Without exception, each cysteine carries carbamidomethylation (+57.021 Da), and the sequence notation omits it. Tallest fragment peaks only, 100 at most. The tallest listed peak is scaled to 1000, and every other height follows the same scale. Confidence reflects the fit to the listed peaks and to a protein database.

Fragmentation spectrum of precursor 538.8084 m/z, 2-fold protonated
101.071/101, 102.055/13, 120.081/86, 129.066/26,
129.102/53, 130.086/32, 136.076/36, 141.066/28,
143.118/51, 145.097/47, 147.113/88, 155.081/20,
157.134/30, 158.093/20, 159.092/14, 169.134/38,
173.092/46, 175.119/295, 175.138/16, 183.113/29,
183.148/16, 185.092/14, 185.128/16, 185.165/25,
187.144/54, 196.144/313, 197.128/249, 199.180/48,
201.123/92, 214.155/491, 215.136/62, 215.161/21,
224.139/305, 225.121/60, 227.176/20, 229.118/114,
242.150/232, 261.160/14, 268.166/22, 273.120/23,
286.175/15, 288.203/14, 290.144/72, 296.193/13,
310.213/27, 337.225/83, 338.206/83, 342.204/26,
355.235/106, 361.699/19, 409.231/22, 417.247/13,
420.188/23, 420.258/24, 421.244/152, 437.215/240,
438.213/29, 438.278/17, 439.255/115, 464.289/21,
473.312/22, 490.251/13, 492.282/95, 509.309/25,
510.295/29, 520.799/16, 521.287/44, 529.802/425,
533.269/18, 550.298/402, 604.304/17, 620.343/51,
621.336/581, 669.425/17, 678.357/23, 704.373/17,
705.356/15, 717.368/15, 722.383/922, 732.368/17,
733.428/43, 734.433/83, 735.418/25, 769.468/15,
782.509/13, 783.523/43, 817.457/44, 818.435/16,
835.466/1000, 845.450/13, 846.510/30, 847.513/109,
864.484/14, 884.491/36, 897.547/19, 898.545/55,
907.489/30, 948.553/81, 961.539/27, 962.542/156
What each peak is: 175.119 y1 +R; 290.144 y2 +D; 437.215 y3 +F; 550.298 y4 +L; 621.336 y5 +A; 722.383 y6 +T; 361.699 y6(2+); 835.466 y7 +L; 948.553 y8 +L; 242.150 b2 +QL; 355.235 b3 +L; 158.093 y1-NH3; 273.120 y2-NH3; 420.188 y3-NH3; 533.269 y4-NH3; 604.304 y5-NH3; 704.373 y6-H2O; 705.356 y6-NH3; 817.457 y7-H2O; 818.435 y7-NH3; 409.231 y7-H2O(2+); 224.139 b2-H2O; 225.121 b2-NH3; 337.225 b3-H2O; 338.206 b3-NH3; 439.255 b4-NH3; 509.309 b5-H2O; 510.295 b5-NH3; 769.468 b7-H2O; 884.491 b8-H2O; 101.071 a1; 214.155 a2; 529.802 prec-H2O(2+); 145.097 int. TA-CO; 155.081 int. TA-H2O; 157.134 int. AL-CO; 173.092 int. TA; 185.128 int. AL; 199.180 int. LL-CO; 227.176 int. LL; 261.160 int. LF; 268.166 int. LTA-H2O; 286.175 int. LTA; 120.081 immonium F
Peptide candidates: {"QLLTALFDR": 0.99}
Modifications: none
Chemical formula: C49H81N13O14
Calculated monoisotopic mass: 1075.6026 Da
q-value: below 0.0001
Measured neutral mass: 1075.602 Da
Likely co-fragmented peptide: IDLLM[+15.9949]NLVK (2+), giving 147.113 y1; 229.118 b2; 342.204 b3; 473.312 y4; 620.343 y5; 733.428 y6; 846.510 y7; 961.539 y8

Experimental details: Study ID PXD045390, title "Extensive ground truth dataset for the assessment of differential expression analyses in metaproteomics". The peptides result from digestion with trypsin. Run on Orbitrap Exploris 480, fragmented with HCD.